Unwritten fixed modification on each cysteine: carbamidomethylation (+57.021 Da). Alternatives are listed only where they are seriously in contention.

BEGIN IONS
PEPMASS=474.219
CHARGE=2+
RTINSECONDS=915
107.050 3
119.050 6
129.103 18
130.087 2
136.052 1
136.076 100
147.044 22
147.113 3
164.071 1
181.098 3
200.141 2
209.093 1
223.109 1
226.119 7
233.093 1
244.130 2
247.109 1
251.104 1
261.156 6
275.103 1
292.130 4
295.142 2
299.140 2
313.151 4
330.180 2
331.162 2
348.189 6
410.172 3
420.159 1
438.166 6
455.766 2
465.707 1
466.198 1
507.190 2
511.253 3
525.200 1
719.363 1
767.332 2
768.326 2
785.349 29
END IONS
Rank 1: unassigned
Observed mass: 946.423 Da

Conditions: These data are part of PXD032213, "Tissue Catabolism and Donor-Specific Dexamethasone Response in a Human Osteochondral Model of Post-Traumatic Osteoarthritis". Derived from Homo sapiens. The sample: material: articular cartilage; clinical group: normal (Collins grade 0-1); treatment: no treatment; time: 21 days culture; medium: low-glucose phenol red-free DMEM. Peptides were generated by digestion with trypsin. Spectra were recorded on Q Exactive HF-X using HCD fragmentation.